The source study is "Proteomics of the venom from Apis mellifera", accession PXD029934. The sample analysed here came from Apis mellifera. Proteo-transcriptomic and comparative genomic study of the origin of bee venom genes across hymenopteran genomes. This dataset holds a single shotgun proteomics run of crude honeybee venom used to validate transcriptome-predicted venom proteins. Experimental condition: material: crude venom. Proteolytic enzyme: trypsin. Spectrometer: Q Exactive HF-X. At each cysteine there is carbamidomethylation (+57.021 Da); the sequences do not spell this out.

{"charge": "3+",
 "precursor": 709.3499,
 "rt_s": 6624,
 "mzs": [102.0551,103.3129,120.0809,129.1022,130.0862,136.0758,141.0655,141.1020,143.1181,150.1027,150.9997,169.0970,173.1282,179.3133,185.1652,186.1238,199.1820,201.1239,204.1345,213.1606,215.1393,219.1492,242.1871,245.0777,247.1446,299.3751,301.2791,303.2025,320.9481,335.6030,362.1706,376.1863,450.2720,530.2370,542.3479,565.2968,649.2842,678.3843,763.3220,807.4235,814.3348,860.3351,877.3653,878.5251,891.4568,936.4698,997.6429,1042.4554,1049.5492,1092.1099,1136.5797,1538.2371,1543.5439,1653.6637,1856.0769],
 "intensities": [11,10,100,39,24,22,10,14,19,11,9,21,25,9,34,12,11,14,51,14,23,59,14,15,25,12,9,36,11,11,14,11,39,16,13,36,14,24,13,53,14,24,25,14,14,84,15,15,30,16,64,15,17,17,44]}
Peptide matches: no confident match